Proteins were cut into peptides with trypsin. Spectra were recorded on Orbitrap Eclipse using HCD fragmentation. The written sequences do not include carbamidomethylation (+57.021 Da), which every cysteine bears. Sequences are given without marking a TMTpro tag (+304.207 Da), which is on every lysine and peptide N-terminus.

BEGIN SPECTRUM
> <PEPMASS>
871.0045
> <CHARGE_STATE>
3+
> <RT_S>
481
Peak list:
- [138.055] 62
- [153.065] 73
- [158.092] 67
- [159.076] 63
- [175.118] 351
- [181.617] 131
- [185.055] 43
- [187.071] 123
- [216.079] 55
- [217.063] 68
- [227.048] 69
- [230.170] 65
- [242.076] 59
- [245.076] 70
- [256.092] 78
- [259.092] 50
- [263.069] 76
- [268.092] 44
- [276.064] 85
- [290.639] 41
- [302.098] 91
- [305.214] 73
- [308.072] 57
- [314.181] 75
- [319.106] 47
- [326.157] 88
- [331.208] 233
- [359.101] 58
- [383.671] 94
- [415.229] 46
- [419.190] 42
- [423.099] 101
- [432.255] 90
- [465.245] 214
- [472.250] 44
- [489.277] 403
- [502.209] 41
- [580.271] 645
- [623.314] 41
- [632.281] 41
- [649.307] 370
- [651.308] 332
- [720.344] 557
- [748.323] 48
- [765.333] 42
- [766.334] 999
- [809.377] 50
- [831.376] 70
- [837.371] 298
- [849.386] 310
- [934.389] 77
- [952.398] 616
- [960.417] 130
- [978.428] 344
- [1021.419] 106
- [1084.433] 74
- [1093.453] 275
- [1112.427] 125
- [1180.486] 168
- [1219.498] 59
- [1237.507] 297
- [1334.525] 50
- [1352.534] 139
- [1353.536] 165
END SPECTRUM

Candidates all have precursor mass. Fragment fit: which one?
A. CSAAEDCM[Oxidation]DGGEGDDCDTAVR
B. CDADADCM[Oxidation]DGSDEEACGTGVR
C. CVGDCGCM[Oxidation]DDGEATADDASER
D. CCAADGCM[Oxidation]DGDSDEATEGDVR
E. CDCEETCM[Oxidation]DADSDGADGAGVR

CDADADCM[Oxidation]DGSDEEACGTGVR, labeled B. Count the b and y ions that match: 3 for A, 19 for B, 2 for C, 2 for D and 5 for E.

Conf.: firm, 99%
What each peak is:
766.334	b4
580.271	b2
952.398	b6
720.344	y7
489.277	y5
649.307	y6
175.118	y1
978.428	y9
651.308	b3
849.386	y8
837.371	b5
1237.507	y12
1093.453	y10
331.208	y3
465.245	b1
1180.486	y11
1353.536	y13 M+1
1352.534	y13
960.417	y9-H2O
1112.427	b7
187.071	internal-DA
423.099	internal-DCM[Oxidation]
302.098	internal-DAD
432.255	y4
276.064	internal-DC
934.389	b6-H2O
263.069	internal-M[Oxidation]D
314.181	y3-NH3
1084.433	a7
305.214	intact tag
831.376	y8-H2O
245.076	internal-DE
158.092	y1-NH3
159.076	internal-GT
1219.498	y12-H2O
308.072	internal-CM[Oxidation]
1334.525	y13-H2O
809.377	a5
259.092	internal-EE
748.323	b4-H2O
319.106	internal-CGT
415.229	y4-NH3
472.250	y5-NH3
632.281	y6-NH3
623.314	a3